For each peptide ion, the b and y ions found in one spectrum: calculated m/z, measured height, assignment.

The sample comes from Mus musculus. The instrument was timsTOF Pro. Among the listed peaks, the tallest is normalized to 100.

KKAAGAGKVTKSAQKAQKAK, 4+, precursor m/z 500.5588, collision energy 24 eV
- [346.245, 40] (y3)
- [356.727, 8] (b8^2)
- [406.261, 100] (b9^2)
- [436.769, 57] (y8^2)
- [456.293, 8] (b5)
- [456.785, 57] (b10^2)
- [474.303, 51] (y4)
- [480.285, 79] (y9^2)
- [527.330, 72] (b6)
- [544.333, 71] (y10^2)
- [545.341, 55] (y5)
- [564.348, 59] (b12^2)
- [584.352, 35] (b7)
- [594.857, 80] (y11^2)
- [644.391, 59] (y12^2)
- [663.896, 56] (b14^2)
- [673.436, 30] (y6)
- [708.438, 63] (y13^2)
- [712.446, 46] (b8)
- [727.944, 61] (b15^2)
- [736.949, 64] (y14^2)
- [772.468, 55] (y15^2)
- [800.978, 57] (y16^2)
- [801.494, 50] (y7)
- [811.515, 56] (b9)
- [827.492, 48] (b17^2)
- [836.497, 27] (y17^2)
- [872.015, 61] (y18^2)
- [872.531, 36] (y8)
- [912.562, 39] (b10)
- [959.563, 20] (y9)

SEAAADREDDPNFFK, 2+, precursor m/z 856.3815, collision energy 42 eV
- [359.156, 54] (b4)
- [441.250, 41] (y3)
- [555.293, 39] (y4)
- [652.345, 100] (y5)
- [701.321, 30] (b7)
- [767.372, 37] (y6)
- [882.399, 41] (y7)
- [945.391, 26] (b9)
- [1060.418, 29] (b10)

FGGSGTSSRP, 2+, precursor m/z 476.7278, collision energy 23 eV
- [349.151, 26] (b4)
- [359.204, 43] (y3)
- [406.172, 23] (b5)
- [446.236, 67] (y4)
- [547.283, 74] (y5)
- [594.252, 38] (b7)
- [604.305, 99] (y6)
- [691.337, 50] (y7)
- [748.358, 81] (y8)
- [805.380, 100] (y9)
- [837.385, 29] (b9)

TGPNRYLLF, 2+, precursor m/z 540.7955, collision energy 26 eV
- [526.273, 42] (b5)
- [555.318, 39] (y4)
- [689.337, 57] (b6)
- [711.419, 22] (y5)
- [802.421, 100] (b7)
- [825.462, 55] (y6)
- [915.505, 91] (b8)
- [922.515, 36] (y7)
- [979.536, 17] (y8)

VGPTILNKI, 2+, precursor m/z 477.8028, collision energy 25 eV
- [355.198, 21] (b4)
- [374.240, 36] (y3)
- [468.282, 25] (b5)
- [487.324, 100] (y4)
- [581.366, 21] (b6)
- [600.408, 71] (y5)
- [695.409, 12] (b7)
- [701.456, 81] (y6)
- [798.508, 85] (y7)
- [823.504, 14] (b8)
- [855.530, 97] (y8)

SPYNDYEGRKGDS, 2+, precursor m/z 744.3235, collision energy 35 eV
- [348.155, 84] (b3)
- [406.193, 76] (y4)
- [462.198, 61] (b4)
- [562.294, 45] (y5)
- [577.225, 76] (b5)
- [619.316, 77] (y6)
- [740.289, 36] (b6)
- [748.358, 50] (y7)
- [869.331, 51] (b7)
- [911.422, 100] (y8)
- [1026.449, 70] (y9)